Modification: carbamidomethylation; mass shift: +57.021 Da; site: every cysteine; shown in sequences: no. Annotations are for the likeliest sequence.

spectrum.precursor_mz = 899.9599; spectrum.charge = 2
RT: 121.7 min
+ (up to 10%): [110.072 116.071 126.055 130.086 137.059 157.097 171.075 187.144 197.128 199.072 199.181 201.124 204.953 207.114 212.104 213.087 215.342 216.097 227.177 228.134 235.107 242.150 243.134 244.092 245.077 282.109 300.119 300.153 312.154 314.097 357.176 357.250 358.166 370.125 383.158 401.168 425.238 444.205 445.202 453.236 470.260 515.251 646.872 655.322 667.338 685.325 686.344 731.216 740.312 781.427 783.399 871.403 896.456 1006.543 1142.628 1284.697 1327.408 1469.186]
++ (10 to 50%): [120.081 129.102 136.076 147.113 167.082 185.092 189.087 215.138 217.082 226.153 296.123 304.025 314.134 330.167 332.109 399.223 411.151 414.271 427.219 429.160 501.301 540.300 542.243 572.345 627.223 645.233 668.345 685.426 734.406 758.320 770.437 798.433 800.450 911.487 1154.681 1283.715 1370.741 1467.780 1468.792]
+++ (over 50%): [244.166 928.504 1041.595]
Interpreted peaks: y1 +K 147.113, y2 +P 244.166, y3 +L 357.250, y4 +G 414.271, y5 +S 501.301, y6 +A 572.345, y7 +I 685.426, y8 +D 800.450, y9 +Q 928.504, y10 +L 1041.595, y11 +I 1154.681, y12 +E 1283.715, y13 +S 1370.741, y14^2 +P 734.406, b2 +SE 217.082, b3 +D 332.109, b4 +P 429.160, b6 +SE 645.233, b7 +I 758.320, b8 +L 871.403, y1-18 129.102, y1-17 130.086, y2-18 226.153, y9-17 911.487, y15-17^2 783.399, b2-18 199.072, b3-18 314.097, b4-18 411.151, b6-18 627.223, b7-18 740.312, a2 189.087, a4 401.168, PS-28 internal 157.097, PS-18 internal 167.082, PS internal 185.092, IL-28 internal 199.181, DP internal 213.087, EI-28 internal 215.138, ASG internal 216.097, IL internal 227.177, LQ internal 242.150, EI internal 243.134, QD internal 244.092, ED internal 245.077, DPS-18 internal 282.109, PSE-18 internal 296.123, DPS internal 300.119, DIA internal 300.153, SEI-18 internal 312.154, PSE internal 314.134, SEI internal 330.167, LQD internal 357.176, PSEI internal 427.219, ILQD internal 470.260, PSEIL internal 540.300
Rank 1: SEDPSEILQDIASGLPK
Reliability: 99%
PTMs: none
Error: +3.1 ppm
Bond coverage: 15 of 16
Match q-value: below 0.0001
Source protein: UDP-N-acetylmuramoyl-L-alanyl-D-glutamate--2,6-diaminopimelate ligase (murE, A0ABN0BB76)
Residues: 386-402
Precursor neutral mass: 1797.905 Da
Residues the ladder does not order: S1-E2

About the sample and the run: Sample organism: Helicobacter cinaedi CCUG 18818 = ATCC BAA-847. The sample: strain: ATCC BAA-847. Digestion was done with trypsin. Measurements were performed with Q Exactive HF as the instrument.